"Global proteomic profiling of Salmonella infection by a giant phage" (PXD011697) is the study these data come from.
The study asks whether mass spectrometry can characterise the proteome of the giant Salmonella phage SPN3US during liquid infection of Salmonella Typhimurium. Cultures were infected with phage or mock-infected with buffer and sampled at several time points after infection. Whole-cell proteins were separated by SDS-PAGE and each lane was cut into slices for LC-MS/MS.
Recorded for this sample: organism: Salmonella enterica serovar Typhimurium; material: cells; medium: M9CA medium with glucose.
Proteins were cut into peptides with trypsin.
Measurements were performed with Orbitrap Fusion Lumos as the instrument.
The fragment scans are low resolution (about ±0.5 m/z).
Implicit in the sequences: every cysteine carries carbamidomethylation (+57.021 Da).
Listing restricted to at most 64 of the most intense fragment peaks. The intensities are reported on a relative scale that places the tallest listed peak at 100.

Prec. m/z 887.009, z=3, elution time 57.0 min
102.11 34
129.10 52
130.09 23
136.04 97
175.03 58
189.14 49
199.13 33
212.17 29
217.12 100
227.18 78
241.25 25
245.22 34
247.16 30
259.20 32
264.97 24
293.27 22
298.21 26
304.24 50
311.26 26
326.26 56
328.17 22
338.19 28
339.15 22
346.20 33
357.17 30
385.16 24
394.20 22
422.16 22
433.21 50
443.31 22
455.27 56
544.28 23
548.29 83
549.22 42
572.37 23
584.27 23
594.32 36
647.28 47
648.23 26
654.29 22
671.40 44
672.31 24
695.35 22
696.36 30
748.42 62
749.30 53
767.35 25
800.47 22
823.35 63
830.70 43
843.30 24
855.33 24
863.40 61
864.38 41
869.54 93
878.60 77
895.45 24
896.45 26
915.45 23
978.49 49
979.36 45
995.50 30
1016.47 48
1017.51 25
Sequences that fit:
* SEEPEVEEEYESDEDDTVDEER | 0.99
Monoisotopic mass: 2658.0100 Da
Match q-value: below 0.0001
Fragment ions:
102.11 34 n/a
129.10 52 n/a
130.09 23 n/a
136.04 97 imm Y
175.03 58 y_1
189.14 49 a_2
199.13 33 b_2-H2O
212.17 29 n/a
217.12 100 b_2
227.18 78 n/a
241.25 25 n/a
245.22 34 n/a
247.16 30 n/a
259.20 32 n/a
264.97 24 n/a
293.27 22 n/a
298.21 26 n/a
304.24 50 y_2
311.26 26 n/a
326.26 56 n/a
328.17 22 b_3-H2O
338.19 28 n/a
339.15 22 n/a
346.20 33 b_3
357.17 30 n/a
385.16 24 n/a
394.20 22 n/a
422.16 22 n/a
433.21 50 y_3
443.31 22 b_4
455.27 56 n/a
544.28 23 a_5
548.29 83 y_4
549.22 42 n/a
572.37 23 b_5
584.27 23 n/a
594.32 36 n/a
647.28 47 y_5
648.23 26 y_5 isotope
654.29 22 n/a
671.40 44 b_6
672.31 24 b_6 isotope
695.35 22 n/a
696.36 30 n/a
748.42 62 y_6
749.30 53 n/a
767.35 25 n/a
800.47 22 b_7
823.35 63 n/a
830.70 43 n/a
843.30 24 n/a
855.33 24 n/a
863.40 61 y_7
864.38 41 y_7 isotope
869.54 93 n/a
878.60 77 n/a
895.45 24 n/a
896.45 26 n/a
915.45 23 n/a
978.49 49 y_8
979.36 45 n/a
995.50 30 n/a
1016.47 48 n/a
1017.51 25 n/a